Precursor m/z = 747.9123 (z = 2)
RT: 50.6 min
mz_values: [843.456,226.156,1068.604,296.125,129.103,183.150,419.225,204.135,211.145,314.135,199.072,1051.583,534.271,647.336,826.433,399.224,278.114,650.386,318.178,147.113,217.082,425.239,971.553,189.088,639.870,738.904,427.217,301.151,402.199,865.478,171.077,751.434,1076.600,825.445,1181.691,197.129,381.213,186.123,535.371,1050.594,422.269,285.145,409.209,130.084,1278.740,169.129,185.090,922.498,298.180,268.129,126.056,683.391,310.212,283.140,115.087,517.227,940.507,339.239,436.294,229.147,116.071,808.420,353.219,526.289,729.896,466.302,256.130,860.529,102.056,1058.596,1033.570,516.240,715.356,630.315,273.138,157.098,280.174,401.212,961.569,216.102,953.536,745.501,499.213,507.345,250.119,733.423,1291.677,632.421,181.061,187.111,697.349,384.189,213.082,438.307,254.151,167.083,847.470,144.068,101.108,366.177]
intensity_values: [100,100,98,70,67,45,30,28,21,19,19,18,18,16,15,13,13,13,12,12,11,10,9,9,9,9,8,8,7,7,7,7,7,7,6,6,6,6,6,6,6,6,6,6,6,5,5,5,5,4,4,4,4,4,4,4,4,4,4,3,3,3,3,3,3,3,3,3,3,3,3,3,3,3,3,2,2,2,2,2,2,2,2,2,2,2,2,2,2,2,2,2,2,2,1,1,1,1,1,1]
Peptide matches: {"ESPLPKPVLDTNGK": "99%"}
Monoisotopic mass: 1493.8090 Da
Precursor mass error: +0.7 ppm
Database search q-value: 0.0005
Precursor neutral mass: 1493.810 Da
Residues the ladder does not order: P7-V8
Fragment matches:
m/z 843.456: y8
m/z 226.156: internal-PK
m/z 1068.604: y10
m/z 296.125: b3-H2O
m/z 129.103: y1-H2O
m/z 183.150: internal-PL-CO
m/z 419.225: y4
m/z 204.135: y2
m/z 211.145: internal-PL
m/z 314.135: b3
m/z 199.072: b2-H2O
m/z 1051.583: y10-NH3
m/z 647.336: y6
m/z 826.433: y8-NH3
m/z 399.224: a4
m/z 650.386: internal-PKPVLD
m/z 318.178: y3
m/z 147.113: y1
m/z 217.082: b2
m/z 425.239: internal-PVLD
m/z 971.553: y9
m/z 189.088: a2
m/z 639.870: y12^2
m/z 738.904: p-H2O^2
m/z 427.217: b4
m/z 301.151: y3-NH3
m/z 402.199: y4-NH3
m/z 1076.600: b10
m/z 825.445: y8-H2O
m/z 1181.691: y11
m/z 197.129: internal-PV
m/z 186.123: y2-H2O
m/z 1050.594: y10-H2O
m/z 409.209: b4-H2O
m/z 130.084: y1-NH3
m/z 1278.740: y12
m/z 683.391: y13^2
m/z 310.212: internal-PVL
m/z 517.227: y5-NH3
m/z 339.239: internal-LPK
m/z 436.294: internal-PLPK
m/z 526.289: y10-NH3^2
m/z 102.056: a1
m/z 1058.596: b10-H2O
m/z 516.240: y5-H2O
m/z 630.315: y6-NH3
m/z 401.212: y4-H2O
m/z 961.569: b9
m/z 953.536: y9-H2O
m/z 438.307: internal-KPVL
m/z 101.108: Imm-K

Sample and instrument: The sample was sourced from Solanum tuberosum. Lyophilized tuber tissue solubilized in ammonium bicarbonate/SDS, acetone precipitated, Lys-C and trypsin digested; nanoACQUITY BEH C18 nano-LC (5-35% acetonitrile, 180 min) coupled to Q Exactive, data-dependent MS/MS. Sample details: material: tuber tissue. Cleaved with trypsin. Instrument | Q Exactive.